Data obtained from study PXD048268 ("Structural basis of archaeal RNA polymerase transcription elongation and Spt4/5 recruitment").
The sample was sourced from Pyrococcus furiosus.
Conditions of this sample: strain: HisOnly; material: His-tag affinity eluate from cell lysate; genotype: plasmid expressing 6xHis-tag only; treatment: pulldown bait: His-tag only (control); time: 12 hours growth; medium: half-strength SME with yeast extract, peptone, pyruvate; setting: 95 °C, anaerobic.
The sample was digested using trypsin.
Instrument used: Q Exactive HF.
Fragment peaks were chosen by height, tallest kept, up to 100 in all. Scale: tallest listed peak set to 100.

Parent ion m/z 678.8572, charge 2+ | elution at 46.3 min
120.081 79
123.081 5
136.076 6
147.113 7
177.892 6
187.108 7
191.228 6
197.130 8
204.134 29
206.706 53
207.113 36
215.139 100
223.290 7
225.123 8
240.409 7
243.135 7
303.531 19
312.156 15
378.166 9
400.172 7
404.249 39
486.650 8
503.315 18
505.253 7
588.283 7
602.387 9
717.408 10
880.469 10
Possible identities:
1. ELSFYDVVSLGK | 99%
Modified residues: none
Chemical formula: C63H97N13O20
Monoisotopic mass: 1355.6973 Da
Matched intensity: 67%
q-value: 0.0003
Protein's organism: Pyrococcus furiosus
Residues whose order the peaks leave open: E1-L2, S3-F4, S9-L10
Peak identities: immonium F 120.081, immonium Y 136.076, y1 147.113, y2-NH3 187.108, y2 204.134, a2 215.139, b2-H2O 225.123, b2 243.135, b3-H2O 312.156, int(YDV) 378.166, y4 404.249, y5 503.315, y6 602.387, y7 717.408, y8 880.469